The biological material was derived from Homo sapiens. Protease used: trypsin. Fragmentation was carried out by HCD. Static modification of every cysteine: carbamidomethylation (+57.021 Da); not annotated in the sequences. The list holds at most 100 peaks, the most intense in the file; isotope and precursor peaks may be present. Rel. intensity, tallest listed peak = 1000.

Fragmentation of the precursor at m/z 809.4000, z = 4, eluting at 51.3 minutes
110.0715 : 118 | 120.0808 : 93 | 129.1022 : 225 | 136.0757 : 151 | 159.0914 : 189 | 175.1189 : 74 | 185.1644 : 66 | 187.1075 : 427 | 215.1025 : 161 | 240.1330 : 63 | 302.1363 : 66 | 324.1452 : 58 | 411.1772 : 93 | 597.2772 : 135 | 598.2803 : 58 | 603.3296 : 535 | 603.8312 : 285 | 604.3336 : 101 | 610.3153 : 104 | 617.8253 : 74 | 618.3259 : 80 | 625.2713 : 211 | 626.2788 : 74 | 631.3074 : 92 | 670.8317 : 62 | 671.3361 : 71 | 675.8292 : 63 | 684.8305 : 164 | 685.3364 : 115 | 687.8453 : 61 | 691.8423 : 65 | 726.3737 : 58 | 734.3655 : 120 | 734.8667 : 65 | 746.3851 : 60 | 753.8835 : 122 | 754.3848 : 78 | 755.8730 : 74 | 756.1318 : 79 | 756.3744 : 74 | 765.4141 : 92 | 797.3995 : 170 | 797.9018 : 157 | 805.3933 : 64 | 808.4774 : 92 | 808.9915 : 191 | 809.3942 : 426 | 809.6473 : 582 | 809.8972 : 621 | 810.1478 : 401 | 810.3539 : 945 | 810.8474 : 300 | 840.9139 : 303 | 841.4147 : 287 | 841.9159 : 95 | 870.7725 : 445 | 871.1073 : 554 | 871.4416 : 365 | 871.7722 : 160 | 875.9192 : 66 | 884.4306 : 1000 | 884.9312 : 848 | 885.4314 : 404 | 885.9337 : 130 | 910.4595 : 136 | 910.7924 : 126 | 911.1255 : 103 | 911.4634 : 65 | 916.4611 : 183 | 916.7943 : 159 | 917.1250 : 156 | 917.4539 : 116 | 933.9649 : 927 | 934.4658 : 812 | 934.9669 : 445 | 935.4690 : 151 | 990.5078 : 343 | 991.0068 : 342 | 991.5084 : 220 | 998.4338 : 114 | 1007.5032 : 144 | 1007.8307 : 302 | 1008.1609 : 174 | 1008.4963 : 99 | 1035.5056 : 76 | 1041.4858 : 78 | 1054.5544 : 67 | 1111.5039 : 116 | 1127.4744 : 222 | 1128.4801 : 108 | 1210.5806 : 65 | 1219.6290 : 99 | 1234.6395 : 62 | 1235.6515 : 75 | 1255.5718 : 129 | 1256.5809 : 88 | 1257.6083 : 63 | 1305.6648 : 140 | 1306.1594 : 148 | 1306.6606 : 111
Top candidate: DVSWHPFEEKIVSSSWDGNLRLWQYR, high, 99%
Theoretical neutral mass: 3233.5683 Da
Error: +0.8 ppm
Protein's organism: Homo sapiens
Observed mass: 3233.571 Da
Order not fixed by the main ion series: D1-V2, P6-E8, W16-D17, G18-Y25
Fragment annotation: imm(H) 110.07 | imm(F) 120.08 | imm(Y) 136.08 | imm(W) 159.09 | y1 175.12 | a2 187.11 | b2 215.10 | b3 302.14 | int WH 324.15 | int SWH 411.18 | a5 597.28 | a5 isotope 598.28 | y9++ 603.33 | y9++ isotope 603.83 | y9++ 2nd isotope 604.33 | b5 625.27 | b5 isotope 626.28 | int PFEEK 631.31 | b11-H2O++ 675.83 | b11++ 684.83 | b11++ isotope 685.34 | b12++ 734.37 | b12++ isotope 734.87 | y18+++ 746.39 | y11++ 753.88 | y11++ isotope 754.38 | y24++++ 755.87 | y12++ 797.40 | y12++ isotope 797.90 | precursor++++ 809.39 | precursor++++ isotope 809.65 | precursor++++ 2nd isotope 809.90 | precursor++++ 3rd isotope 810.15 | y13++ 840.91 | y13++ isotope 841.41 | y13++ 2nd isotope 841.92 | y21+++ 870.77 | y21+++ isotope 871.11 | y21+++ 2nd isotope 871.44 | y21+++ 3rd isotope 871.77 | y14-NH3++ 875.92 | y14++ 884.43 | y14++ isotope 884.93 | y14++ 2nd isotope 885.43 | y14++ 3rd isotope 885.93 | y22+++ 916.46 | y22+++ isotope 916.79 | y22+++ 2nd isotope 917.13 | y22+++ 3rd isotope 917.45 | y15++ 933.96 | y15++ isotope 934.47 | y15++ 2nd isotope 934.97 | y15++ 3rd isotope 935.47 | y16++ 990.51 | y16++ isotope 991.01 | y16++ 2nd isotope 991.51 | b8 998.43 | y24+++ 1007.50 | y24+++ isotope 1007.83 | y24+++ 2nd isotope 1008.16 | y24+++ 3rd isotope 1008.50 | y17++ 1054.55 | b9 1127.47 | b9 isotope 1128.48 | b10 1255.57 | b10 isotope 1256.58 | y21++ 1305.66 | y21++ isotope 1306.16 | y21++ 2nd isotope 1306.66